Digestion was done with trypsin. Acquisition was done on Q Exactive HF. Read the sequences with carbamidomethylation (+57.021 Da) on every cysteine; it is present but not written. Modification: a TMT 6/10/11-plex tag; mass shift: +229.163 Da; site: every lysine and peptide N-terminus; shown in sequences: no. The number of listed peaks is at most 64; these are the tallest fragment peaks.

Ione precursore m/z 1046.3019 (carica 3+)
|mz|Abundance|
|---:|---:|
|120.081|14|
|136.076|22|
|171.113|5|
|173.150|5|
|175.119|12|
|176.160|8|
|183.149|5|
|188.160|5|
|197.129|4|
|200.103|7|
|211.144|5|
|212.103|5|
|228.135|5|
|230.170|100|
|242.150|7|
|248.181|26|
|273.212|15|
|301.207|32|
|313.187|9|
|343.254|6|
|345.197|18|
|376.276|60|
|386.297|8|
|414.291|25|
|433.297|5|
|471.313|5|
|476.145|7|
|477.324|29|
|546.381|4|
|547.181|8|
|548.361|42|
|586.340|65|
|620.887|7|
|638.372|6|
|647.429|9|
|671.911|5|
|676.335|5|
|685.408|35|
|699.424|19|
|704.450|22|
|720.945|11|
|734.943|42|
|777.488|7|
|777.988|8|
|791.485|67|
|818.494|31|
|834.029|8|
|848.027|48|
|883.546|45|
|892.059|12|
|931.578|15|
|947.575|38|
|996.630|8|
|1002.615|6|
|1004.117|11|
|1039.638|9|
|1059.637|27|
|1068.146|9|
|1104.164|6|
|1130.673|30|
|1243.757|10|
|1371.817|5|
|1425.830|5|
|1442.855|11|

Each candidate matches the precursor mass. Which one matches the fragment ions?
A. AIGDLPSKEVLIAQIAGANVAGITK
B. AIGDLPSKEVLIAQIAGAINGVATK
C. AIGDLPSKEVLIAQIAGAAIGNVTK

Answer: B
b and y ions matched to peaks: 25 for A, 28 for B and 24 for C.

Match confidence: 99%
Annotation: {"171.113": "IG internal", "183.149": "LP-CO internal", "200.103": "AQ internal", "211.144": "LP internal", "228.135": "IN internal", "230.170": "tag ion", "242.150": "QI internal", "273.212": "a1", "301.207": "b1", "313.187": "IAQ internal", "376.276": "y1", "386.297": "a2", "414.291": "b2", "471.313": "b3", "477.324": "y2", "548.361": "y3", "586.340": "b4", "620.887": "b8++", "647.429": "y4", "685.408": "b9++", "699.424": "b5", "704.450": "y5", "734.943": "b10++", "791.485": "b11++", "818.494": "y6", "848.027": "b12++", "883.546": "b13++", "931.578": "y7", "947.575": "b14++", "1002.615": "y8", "1004.117": "b15++", "1039.638": "b16++", "1059.637": "y9", "1068.146": "b17++", "1130.673": "y10", "1243.757": "y11", "1371.817": "y12", "1425.830": "y13-NH3", "1442.855": "y13"}